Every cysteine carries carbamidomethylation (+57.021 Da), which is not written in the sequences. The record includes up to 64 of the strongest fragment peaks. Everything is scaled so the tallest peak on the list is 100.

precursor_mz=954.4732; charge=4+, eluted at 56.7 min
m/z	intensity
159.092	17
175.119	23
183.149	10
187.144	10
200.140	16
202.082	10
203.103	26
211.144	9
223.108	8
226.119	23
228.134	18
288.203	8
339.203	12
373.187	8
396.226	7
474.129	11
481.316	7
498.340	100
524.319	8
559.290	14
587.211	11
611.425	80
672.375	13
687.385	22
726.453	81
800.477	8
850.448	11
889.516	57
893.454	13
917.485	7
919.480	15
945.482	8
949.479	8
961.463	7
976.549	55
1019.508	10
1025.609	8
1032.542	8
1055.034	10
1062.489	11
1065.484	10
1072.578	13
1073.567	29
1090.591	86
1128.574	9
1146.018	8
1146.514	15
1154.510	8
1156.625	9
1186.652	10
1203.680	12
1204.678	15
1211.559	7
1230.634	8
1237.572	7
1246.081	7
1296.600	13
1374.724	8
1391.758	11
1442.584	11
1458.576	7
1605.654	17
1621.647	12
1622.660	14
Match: CTDNLDDPSRADVYKPQ[Deamidated]LGYISTLNSYDLPILR at M+1
Chance of being right: 0.70
Not ruled out: CTDN[Deamidated]LDDPSRADVYKPQLGYISTLNSYDLPILR at M+1 0.10
Fragment assignments (best match): {"y4": 498.340, "y9": 1090.591, "y6": 726.453, "y5": 611.425, "y7": 889.516, "y8": 976.549, "y9-NH3": 1073.567, "y1": 175.119, "internal NL": 228.134, "b14-NH3": 1605.654, "internal NL-CO": 200.140, "y10 isotope": 1204.678, "b20-H2O^2+": 1146.514, "y9-H2O": 1072.578, "y10": 1203.680, "y12": 1391.758, "b4-NH3": 474.129, "b13-NH3": 1442.584, "b5-NH3": 587.211, "internal NS": 202.082, "y10-NH3": 1186.652, "internal LP-CO": 183.149, "b19-NH3^2+": 1065.484, "internal LP": 211.144, "y2": 288.203, "y12-NH3": 1374.724, "y4-NH3": 481.316}

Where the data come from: Sample from Arabidopsis thaliana. Recorded for this sample: strain: Columbia-0; material: germinating seeds; genotype: wild type; extract: total protein, chloroform/methanol precipitation, tryptic digest. Digestion enzyme: trypsin. Fragmentation by HCD; spectra measured on Q Exactive HF.